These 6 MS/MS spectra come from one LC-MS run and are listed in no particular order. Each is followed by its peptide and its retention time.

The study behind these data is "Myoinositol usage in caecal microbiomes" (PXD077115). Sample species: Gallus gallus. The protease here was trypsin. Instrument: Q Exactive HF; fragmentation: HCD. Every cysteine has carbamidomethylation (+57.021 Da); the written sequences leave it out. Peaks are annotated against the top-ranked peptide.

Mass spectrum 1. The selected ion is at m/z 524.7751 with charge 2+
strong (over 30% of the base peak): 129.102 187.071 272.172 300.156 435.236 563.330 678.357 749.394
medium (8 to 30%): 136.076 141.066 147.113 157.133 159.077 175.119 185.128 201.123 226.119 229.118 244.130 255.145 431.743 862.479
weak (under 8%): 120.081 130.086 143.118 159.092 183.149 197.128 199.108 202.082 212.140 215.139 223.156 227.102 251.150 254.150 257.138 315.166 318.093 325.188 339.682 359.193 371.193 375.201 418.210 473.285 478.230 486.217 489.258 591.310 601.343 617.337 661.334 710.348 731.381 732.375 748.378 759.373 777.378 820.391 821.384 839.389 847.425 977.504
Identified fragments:
* 175.119 = y1 +R
* 272.172 = y2 +P
* 435.236 = y3 +Y
* 563.330 = y4 +K
* 678.357 = y5 +D
* 339.682 = y5^2
* 749.394 = y6 +A
* 375.201 = y6^2
* 862.479 = y7 +L
* 431.743 = y7^2
* 977.504 = y8 +D
* 489.258 = y8^2
* 187.071 = b2 +AD
* 300.156 = b3 +L
* 371.193 = b4 +A
* 486.217 = b5 +D
* 777.378 = b7 +KY
* 255.145 = y2-NH3
* 418.210 = y3-NH3
* 661.334 = y5-NH3
* 731.381 = y6-H2O
* 732.375 = y6-NH3
* 759.373 = b7-H2O
* 159.077 = a2
* 157.133 = int. LA-CO
* 185.128 = int. LA
* 201.123 = int. DL-CO
* 229.118 = int. DL
* 244.130 = int. DK
* 315.166 = int. ADK
* 478.230 = int. ADKY
* 136.076 = imm(Y)
Best hit: ADLADKYPR
Confidence: near certain
Recorded at 14.9 min

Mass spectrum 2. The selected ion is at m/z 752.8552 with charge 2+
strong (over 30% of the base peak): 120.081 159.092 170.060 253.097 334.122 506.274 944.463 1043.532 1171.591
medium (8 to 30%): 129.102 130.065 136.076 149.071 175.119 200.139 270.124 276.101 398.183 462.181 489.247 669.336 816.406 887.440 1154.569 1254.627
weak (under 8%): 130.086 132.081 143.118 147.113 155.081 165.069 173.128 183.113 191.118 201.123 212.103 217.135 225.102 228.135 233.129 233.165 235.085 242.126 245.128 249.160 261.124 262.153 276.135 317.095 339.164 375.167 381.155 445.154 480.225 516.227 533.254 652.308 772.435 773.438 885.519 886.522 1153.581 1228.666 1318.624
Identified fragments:
* 175.119 = y1 +R
* 262.153 = y2 +S
* 506.274 = y4 +PF
* 669.336 = y5 +Y
* 816.406 = y6 +F
* 887.440 = y7 +A
* 944.463 = y8 +G
* 1043.532 = y9 +V
* 1171.591 = y10 +Q
* 1318.624 = y11 +M[Oxidation]
* 334.122 = b2 +WM[Oxidation]
* 462.181 = b3 +Q
* 245.128 = y2-NH3
* 489.247 = y4-NH3
* 652.308 = y5-NH3
* 1153.581 = y10-H2O
* 1154.569 = y10-NH3
* 1254.627 = y11-CH4SO
* 270.124 = b2-CH4SO
* 398.183 = b3-CH4SO
* 445.154 = b3-NH3
* 200.139 = int. QV-CO
* 228.135 = int. QV
* 233.129 = int. YP-CO
* 261.124 = int. YP
* 276.101 = int. M[Oxidation]Q
* 276.135 = int. GAF
* 375.167 = int. M[Oxidation]QV
* 120.081 = imm(F)
* 136.076 = imm(Y)
* 159.092 = imm(W)
Best hit: WM[Oxidation]QVGAFYPFSR
Confidence: near certain
Recorded at 37.5 min

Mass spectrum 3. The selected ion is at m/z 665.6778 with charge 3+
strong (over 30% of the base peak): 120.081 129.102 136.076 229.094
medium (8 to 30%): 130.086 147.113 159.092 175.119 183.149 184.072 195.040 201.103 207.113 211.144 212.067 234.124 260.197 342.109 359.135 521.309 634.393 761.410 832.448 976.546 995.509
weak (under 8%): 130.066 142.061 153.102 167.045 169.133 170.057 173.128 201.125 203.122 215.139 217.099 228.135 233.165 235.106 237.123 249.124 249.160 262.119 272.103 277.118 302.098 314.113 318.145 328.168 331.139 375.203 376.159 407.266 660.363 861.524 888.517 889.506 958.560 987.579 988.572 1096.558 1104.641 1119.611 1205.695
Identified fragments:
* 147.113 = y1 +K
* 260.197 = y2 +I
* 407.266 = y3 +F
* 521.309 = y4 +N
* 634.393 = y5 +L
* 861.524 = y7 +NL
* 976.546 = y8 +D
* 1104.641 = y9 +K
* 1205.695 = y10 +T
* 229.094 = b2 +NN
* 376.159 = b3 +F
* 129.102 = y1-H2O
* 130.086 = y1-NH3
* 212.067 = b2-NH3
* 359.135 = b3-NH3
* 215.139 = int. LT
* 228.135 = int. NL
* 234.124 = int. NF-CO
* 249.124 = int. FE-CO
* 262.119 = int. NF
* 277.118 = int. FE
* 302.098 = int. EGD
* 375.203 = int. LNF
* 120.081 = imm(F)
Best hit: NNFEGDLTKDNLLNFIK
Confidence: near certain
Likely co-fragmented peptide: FSTYATWWIR/2 at m/z 665.83, with y1 175.119, b2 235.106, y4 660.363, y5 761.410, y6 832.448, y7 995.509, y8 1096.558
Recorded at 40.7 min

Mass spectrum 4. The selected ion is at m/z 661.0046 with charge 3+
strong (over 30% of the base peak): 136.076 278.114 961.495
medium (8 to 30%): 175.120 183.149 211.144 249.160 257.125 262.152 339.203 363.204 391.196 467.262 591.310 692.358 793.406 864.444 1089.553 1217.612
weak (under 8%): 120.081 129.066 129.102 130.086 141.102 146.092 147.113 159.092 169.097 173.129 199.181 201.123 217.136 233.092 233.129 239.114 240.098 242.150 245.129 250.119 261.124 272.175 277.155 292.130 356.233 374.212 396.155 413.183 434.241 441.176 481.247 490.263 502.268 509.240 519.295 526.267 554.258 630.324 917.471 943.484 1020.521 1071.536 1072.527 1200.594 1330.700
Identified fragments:
* 175.120 = y1 +R
* 262.152 = y2 +S
* 490.263 = y4 +VE
* 591.310 = y5 +T
* 692.358 = y6 +T
* 793.406 = y7 +T
* 864.444 = y8 +A
* 961.495 = y9 +P
* 481.247 = y9^2
* 1089.553 = y10 +Q
* 1217.612 = y11 +Q
* 1330.700 = y12 +I
* 278.114 = b3 +GGY
* 391.196 = b4 +I
* 554.258 = b5 +Y
* 1020.521 = b9
* 943.484 = y9-H2O
* 1071.536 = y10-H2O
* 1072.527 = y10-NH3
* 1200.594 = y11-NH3
* 250.119 = a3
* 363.204 = a4
* 526.267 = a5
* 141.102 = int. PA-CO
* 169.097 = int. PA
* 173.129 = int. TV-CO
* 183.149 = int. PI-CO
* 201.123 = int. TV
* 211.144 = int. PI
* 233.129 = int. YP-CO
* 242.150 = int. IQ
* 249.160 = int. YI-CO
* 257.125 = int. QQ
* 261.124 = int. YP
* 277.155 = int. YI
* 339.203 = int. PIQ
* 467.262 = int. PIQQ
* 502.268 = int. YPIQ
* 136.076 = imm(Y)
Best hit: GGYIYPIQQPATTTVESR
Confidence: near certain
Recorded at 28.8 min

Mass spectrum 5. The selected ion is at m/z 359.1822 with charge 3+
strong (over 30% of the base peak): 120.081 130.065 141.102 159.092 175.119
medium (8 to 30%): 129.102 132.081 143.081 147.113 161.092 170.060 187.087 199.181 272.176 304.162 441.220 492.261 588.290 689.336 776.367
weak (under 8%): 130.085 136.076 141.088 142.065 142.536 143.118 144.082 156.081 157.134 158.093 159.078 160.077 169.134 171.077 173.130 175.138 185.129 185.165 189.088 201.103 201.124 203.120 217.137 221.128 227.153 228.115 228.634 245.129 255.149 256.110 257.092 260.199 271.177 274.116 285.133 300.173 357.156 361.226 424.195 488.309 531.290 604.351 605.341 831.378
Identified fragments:
* 175.119 = y1 +R
* 304.162 = y2 +E
* 441.220 = y3 +H
* 588.290 = y4 +F
* 689.336 = y5 +T
* 776.367 = y6 +S
* 300.173 = b2 +LW
* 158.093 = y1-NH3
* 424.195 = y3-NH3
* 272.176 = a2
* 161.092 = int. ST-CO
* 171.077 = int. ST-H2O
* 189.088 = int. ST
* 285.133 = int. FH
* 120.081 = imm(F)
* 159.092 = imm(W)
Best hit: LWSTFHER
Confidence: near certain
Recorded at 21.4 min

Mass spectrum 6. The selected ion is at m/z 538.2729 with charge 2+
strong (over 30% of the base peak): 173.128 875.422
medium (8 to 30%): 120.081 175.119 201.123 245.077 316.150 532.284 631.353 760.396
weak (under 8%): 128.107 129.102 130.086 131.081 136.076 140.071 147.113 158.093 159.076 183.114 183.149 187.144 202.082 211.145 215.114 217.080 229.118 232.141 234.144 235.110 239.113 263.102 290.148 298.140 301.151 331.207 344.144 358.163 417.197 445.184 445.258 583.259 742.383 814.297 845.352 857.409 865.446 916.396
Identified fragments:
* 175.119 = y1 +R
* 232.141 = y2 +G
* 331.207 = y3 +V
* 532.284 = y5 +SN
* 631.353 = y6 +V
* 760.396 = y7 +E
* 875.422 = y8 +D
* 201.123 = b2 +SL
* 316.150 = b3 +D
* 158.093 = y1-NH3
* 215.114 = y2-NH3
* 742.383 = y7-H2O
* 857.409 = y8-H2O
* 183.114 = b2-H2O
* 298.140 = b3-H2O
* 173.128 = a2
* 202.082 = int. SN
* 229.118 = int. LD
* 245.077 = int. DE
* 301.151 = int. VSN
* 344.144 = int. DEV
* 358.163 = int. LDE
Best hit: SLDEVSNVGR
Confidence: near certain
Recorded at 18.1 min